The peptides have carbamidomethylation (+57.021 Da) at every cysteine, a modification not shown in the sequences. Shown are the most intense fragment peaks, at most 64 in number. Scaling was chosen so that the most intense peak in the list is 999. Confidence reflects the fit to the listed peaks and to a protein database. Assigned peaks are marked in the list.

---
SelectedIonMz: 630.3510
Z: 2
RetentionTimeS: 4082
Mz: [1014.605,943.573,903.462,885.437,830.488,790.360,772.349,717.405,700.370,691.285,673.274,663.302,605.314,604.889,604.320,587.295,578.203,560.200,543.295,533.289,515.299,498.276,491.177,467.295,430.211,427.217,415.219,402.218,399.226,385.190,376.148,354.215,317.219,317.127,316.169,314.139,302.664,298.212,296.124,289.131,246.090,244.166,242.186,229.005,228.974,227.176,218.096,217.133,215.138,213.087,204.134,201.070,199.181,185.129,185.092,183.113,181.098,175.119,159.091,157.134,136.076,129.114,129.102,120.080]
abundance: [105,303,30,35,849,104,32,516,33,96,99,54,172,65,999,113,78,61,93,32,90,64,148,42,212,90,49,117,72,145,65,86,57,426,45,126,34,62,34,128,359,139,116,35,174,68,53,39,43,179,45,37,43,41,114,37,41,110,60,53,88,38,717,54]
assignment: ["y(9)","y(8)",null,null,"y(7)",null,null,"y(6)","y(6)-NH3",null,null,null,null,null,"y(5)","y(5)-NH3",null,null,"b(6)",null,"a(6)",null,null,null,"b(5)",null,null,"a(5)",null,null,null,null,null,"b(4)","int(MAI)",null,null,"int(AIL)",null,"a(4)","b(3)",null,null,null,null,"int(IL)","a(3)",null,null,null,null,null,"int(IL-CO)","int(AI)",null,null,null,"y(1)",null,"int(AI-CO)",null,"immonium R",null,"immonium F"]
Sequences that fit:
- GGMAILLPFANR (about even)
- GGMAILIPFANR (about even)
Mass alone cannot separate the I and L versions.
Neutral mass: 1258.687 Da

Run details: Sample conditions: organism: Metallosphaera javensis and Candidatus Micrarchaeota ARM-1; material: whole cells; treatment: co-culture with symbiont ARM-1. The peptides result from digestion with trypsin. For these measurements the instrument was Orbitrap Exploris 480 and fragmentation was done by HCD.